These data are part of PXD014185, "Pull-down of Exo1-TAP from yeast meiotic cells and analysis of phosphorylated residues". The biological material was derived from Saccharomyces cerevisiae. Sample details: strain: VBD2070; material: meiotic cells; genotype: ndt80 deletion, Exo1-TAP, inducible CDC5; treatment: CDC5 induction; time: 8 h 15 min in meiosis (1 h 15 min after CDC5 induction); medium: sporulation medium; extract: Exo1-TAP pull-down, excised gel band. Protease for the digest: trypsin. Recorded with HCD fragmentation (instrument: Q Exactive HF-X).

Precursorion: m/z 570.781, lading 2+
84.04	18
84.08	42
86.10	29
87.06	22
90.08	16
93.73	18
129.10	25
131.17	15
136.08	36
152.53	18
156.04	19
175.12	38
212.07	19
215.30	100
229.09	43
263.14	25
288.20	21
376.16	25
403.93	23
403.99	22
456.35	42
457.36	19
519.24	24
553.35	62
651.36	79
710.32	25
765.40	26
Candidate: NNFNPHEIR
Conf.: confident, 98%
Formula: C49H73N17O15; Monoisotopic mass: 1139.5472 Da; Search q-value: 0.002; Protein: Mediator of replication checkpoint protein 1 (MRC1, P25588); Protein positions: 758-766; Taxon: Saccharomyces cerevisiae; Neutral mass: 1139.547 Da; Order not fixed by the main ion series: P5-E7
Ion assignments: 175.12: y1+, 288.20: y2+, 651.36: y5+, 765.40: y6+, 229.09: b2+, 376.16: b3+, 212.07: b2-NH3+, 87.06: a1+, 84.04: immonium E-H2O, 86.10: immonium L/I